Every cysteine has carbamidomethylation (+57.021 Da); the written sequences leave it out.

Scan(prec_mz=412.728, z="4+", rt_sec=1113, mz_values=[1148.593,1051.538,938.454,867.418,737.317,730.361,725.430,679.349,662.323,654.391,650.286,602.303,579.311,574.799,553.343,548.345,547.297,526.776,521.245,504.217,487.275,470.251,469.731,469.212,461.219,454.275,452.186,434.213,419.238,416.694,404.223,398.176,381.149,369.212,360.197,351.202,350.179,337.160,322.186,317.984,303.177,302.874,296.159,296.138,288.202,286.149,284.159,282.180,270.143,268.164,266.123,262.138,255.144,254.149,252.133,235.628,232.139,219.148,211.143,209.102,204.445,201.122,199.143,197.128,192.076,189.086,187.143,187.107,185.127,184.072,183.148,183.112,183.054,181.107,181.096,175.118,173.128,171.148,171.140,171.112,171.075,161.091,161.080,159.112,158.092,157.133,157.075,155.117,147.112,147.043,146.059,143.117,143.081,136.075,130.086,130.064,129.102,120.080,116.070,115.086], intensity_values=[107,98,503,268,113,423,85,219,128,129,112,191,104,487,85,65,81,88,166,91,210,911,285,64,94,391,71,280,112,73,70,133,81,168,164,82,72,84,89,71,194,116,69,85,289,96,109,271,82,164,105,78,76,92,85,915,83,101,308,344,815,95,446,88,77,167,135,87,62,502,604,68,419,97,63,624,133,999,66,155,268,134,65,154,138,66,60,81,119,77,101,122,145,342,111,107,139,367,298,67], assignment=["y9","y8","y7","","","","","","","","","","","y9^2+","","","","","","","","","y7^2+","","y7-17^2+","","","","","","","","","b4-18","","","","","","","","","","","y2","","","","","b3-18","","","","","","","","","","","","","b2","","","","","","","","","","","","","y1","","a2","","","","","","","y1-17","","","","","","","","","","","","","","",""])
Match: VVSTLPITHQ[Ammonia-loss]DWLR [speculative, 35%]
Neutral mass: 1646.883 Da

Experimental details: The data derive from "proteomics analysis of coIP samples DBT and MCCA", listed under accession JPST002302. Sample origin: Mus musculus. Recorded for this sample: genotype: wild type; treatment: anti-DBT antibody pull-down. Cleaved with trypsin. MS instrument: Q Exactive | fragmentation: HCD.